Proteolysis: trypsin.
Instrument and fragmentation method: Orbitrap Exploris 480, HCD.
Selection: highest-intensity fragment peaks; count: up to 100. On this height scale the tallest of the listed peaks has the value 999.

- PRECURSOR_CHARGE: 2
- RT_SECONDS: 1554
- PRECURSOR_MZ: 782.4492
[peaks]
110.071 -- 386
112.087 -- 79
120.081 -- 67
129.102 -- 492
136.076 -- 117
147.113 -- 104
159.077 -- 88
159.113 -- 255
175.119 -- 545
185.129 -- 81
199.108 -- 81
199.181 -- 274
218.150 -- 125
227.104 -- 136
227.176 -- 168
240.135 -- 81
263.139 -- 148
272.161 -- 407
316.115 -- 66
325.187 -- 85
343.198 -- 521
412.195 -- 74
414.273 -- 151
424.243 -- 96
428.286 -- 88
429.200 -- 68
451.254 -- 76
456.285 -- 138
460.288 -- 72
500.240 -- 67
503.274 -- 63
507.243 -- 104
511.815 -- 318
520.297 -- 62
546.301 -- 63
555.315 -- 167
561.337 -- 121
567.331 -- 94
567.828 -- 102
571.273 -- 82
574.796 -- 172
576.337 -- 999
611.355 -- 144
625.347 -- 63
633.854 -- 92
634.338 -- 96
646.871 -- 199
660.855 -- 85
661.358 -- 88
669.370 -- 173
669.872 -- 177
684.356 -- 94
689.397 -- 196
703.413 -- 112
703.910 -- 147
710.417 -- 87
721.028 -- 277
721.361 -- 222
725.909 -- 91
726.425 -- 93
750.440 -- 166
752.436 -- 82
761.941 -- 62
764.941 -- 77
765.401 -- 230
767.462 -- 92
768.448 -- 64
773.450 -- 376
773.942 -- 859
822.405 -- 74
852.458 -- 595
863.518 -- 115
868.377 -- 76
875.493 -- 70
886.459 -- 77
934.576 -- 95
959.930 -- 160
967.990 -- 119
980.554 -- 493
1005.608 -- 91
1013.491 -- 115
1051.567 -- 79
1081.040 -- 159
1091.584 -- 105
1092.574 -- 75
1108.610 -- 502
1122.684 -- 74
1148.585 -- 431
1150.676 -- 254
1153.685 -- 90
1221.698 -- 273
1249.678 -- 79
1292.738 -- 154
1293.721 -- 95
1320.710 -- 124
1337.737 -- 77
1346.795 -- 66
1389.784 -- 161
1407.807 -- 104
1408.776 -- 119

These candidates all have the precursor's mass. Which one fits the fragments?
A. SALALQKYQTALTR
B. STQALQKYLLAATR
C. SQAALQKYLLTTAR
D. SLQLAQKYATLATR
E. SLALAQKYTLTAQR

SALALQKYQTALTR, listed as A. Ion matches (b and y): 18 for A, 2 for B, 3 for C, 4 for D and 11 for E.

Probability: 99%
Matched peaks:
175.119  y1 +R
460.288  y4 +ALT
561.337  y5 +T
689.397  y6 +Q
852.458  y7 +Y
980.554  y8 +K
1108.610  y9 +Q
1221.698  y10 +L
611.355  y10 2+
1292.738  y11 +A
646.871  y11 2+
703.413  y12 2+ +L
159.077  b2 +SA
272.161  b3 +L
343.198  b4 +A
456.285  b5 +L
875.493  b8 +QKY
1389.784  b13
1091.584  y9-NH3
546.301  y9-NH3 2+
325.187  b4-H2O
428.286  a5
773.450  precursor-H2O 2+
773.942  precursor-NH3 2+
112.087  Imm-R-NH3
136.076  Imm-Y
703.910  y12 2+ 13C